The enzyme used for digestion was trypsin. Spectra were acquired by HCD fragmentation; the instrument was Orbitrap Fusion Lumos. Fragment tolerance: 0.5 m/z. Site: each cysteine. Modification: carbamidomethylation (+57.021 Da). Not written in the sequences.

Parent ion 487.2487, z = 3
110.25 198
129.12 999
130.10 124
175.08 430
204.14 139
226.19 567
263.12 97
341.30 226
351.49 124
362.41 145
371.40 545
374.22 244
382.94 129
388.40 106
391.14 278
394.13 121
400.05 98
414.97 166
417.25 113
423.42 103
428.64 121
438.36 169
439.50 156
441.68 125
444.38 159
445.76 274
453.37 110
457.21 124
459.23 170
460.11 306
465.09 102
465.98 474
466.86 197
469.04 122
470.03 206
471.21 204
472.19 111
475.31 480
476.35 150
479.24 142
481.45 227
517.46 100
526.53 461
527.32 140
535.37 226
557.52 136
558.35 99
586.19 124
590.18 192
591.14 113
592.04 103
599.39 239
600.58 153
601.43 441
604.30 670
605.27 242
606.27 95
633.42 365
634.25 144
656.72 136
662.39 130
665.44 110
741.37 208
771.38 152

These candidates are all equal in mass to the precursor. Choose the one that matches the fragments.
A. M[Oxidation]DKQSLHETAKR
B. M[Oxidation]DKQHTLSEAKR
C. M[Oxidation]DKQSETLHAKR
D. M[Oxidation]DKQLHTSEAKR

Best fit: A

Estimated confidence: 99%
Peaks accounted for:
175.08,y1+
263.12,b2+
371.40,y6++
374.22,y3+
391.14,b3+
428.64,b7++
475.31,y4+
476.35,y4+ M+1
599.39,y10++
604.30,y5+
605.27,y5+ M+1
741.37,y6+